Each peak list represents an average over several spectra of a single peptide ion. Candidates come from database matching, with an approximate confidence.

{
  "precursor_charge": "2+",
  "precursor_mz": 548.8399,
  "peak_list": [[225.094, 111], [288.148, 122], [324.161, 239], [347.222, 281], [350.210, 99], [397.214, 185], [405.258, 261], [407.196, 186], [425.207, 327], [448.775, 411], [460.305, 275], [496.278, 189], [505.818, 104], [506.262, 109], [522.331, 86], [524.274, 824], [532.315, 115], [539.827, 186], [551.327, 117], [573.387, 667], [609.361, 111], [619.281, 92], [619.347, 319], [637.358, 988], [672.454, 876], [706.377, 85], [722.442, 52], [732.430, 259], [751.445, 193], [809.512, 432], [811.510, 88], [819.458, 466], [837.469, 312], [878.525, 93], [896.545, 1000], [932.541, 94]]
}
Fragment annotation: y(8) 896.545, b(6) 637.358, y(6) 672.454, b(5) 524.274, y(5) 573.387, b(8)-H2O 819.458, y(7) 809.512, y(8) 2+ 448.775, b(4) 425.207, b(6)-H2O 619.347, b(8) 837.469, y(3) 347.222, y(4) 460.305, y(7) 2+ 405.258, b(7)-H2O 732.430, int SHV 324.161, a(5) 496.278, b(4)-H2O 407.196, precursor-H2O 2+ 539.827, a(4) 397.214, b(3) 288.148, int SH 225.094, a(6) 609.361, b(5)-H2O 506.262, int HVI 350.210, b(9)-H2O 932.541, y(8)-H2O 878.525
Possible sequences:
1. SISHVIISLK - very high
PTMs: none | Chemical formula: C50H89N13O14 | Calculated mass: 1095.6652 Da | Intensity explained: 91% | Backbone bonds with an ion: 7 of 9

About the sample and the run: Sample from Zea mays. Method used for fragmentation: CID.